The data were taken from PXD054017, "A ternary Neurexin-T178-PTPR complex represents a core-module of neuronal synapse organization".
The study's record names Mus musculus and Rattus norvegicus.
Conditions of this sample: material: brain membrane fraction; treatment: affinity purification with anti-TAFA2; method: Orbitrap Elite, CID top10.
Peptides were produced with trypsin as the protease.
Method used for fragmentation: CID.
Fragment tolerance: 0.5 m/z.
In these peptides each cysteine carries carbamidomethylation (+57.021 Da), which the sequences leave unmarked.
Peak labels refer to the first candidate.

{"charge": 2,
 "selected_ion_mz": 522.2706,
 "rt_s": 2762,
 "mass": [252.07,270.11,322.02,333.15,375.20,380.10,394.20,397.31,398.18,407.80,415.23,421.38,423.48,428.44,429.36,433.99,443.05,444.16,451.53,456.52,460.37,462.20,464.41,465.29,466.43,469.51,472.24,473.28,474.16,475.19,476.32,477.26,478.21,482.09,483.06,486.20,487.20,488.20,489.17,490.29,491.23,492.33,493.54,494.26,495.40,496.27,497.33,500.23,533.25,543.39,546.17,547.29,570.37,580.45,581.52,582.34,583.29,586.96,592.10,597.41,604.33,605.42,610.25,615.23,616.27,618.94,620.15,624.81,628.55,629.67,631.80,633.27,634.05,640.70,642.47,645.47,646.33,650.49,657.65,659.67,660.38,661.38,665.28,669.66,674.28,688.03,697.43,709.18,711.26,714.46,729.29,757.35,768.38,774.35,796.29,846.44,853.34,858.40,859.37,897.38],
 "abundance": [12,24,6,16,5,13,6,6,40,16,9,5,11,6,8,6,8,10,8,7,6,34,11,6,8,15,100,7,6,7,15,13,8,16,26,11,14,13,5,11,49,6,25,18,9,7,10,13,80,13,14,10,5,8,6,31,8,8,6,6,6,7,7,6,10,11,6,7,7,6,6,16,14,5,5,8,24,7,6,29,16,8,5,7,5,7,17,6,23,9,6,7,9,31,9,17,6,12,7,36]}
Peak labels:
- 333.15: y3
- 462.20: y4
- 533.25: y5
- 646.33: y6
- 774.35: y7
- 270.11: b2
- 398.18: b3
- 582.34: b5
- 711.26: b6
- 768.38: b7
- 897.38: b8
- 444.16: y4-H2O
- 757.35: y7-NH3
- 252.07: b2-H2O
- 380.10: b3-H2O
- 494.26: b4-NH3
- 583.29: b5+i
Plausible peptides: {"(+27.99)-IQQIAEGEK": 0.90}
Chemical formula: C44H74N12O17
Mass error: -2.7 ppm
Precursor neutral mass: 1042.527 Da
Order taken from the database: I1-Q2